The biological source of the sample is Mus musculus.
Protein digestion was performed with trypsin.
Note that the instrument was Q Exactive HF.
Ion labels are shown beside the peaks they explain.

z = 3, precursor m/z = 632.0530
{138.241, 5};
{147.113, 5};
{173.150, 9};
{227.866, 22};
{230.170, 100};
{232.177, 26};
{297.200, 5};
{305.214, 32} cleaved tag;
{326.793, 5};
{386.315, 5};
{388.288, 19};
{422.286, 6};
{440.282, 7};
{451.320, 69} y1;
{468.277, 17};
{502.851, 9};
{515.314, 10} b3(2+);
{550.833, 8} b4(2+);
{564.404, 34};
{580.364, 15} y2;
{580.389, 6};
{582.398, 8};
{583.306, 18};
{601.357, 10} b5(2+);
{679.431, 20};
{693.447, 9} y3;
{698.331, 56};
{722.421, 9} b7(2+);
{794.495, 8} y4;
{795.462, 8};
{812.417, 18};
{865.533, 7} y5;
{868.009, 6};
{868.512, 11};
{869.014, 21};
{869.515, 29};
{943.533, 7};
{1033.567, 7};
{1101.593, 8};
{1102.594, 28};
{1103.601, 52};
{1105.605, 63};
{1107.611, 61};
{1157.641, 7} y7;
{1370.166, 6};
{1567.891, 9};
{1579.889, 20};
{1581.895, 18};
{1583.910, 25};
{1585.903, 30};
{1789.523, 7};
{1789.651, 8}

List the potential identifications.
(tmtpro)-K(tmtpro)YEATLEK(tmtpro), 99%

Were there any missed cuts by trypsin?
Missed cleavages: 1; C-terminal to K1.

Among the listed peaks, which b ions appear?
b3, b4, b5 and b7.

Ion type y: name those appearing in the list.
y1, y2, y3, y4, y5 and y7.